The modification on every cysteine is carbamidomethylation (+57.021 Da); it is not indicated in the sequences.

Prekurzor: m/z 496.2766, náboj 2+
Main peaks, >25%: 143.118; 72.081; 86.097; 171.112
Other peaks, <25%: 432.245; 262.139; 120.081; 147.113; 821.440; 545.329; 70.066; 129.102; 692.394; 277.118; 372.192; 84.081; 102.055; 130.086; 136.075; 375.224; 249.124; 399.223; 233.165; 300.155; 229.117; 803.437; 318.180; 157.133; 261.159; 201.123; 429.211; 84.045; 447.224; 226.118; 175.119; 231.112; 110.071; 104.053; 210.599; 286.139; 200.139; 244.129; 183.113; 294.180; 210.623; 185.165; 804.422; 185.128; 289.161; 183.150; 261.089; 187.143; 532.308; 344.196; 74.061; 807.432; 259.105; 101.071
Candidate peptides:
1) AVEFLGLDK | 0.99
PTMs: none; Molecular formula: C46H74N10O14; Theoretical neutral mass: 990.5386 Da; Explained intensity: 86%; Bond coverage: 7 of 8; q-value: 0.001; Measured neutral mass: 990.539 Da
Assignments:
imm(V): 72.081
imm(E-H2O): 84.045
imm(K-NH3): 84.081
imm(L/I): 86.097
imm(E): 102.055
imm(F): 120.081
y1-H2O: 129.102
y1-NH3: 130.086
a2: 143.118
y1: 147.113
b2: 171.112
int. VE-CO: 201.123
int. VE: 229.117
int. FL-CO: 233.165
y2-H2O: 244.129
int. EF-CO: 249.124
int. EF-H2O: 259.105
int. FL: 261.159
y2: 262.139
int. EF: 277.118
int. GLD: 286.139
b3: 300.155
int. FLG: 318.180
y3: 375.224
int. LGLD: 399.223
b4-H2O: 429.211
y4: 432.245
b4: 447.224
y5: 545.329
y6: 692.394
y7-H2O: 803.437
y7: 821.440

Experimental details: Recorded for this sample: organism: human gut metagenome; material: feces. The protease here was trypsin. Instrument | Q Exactive HF.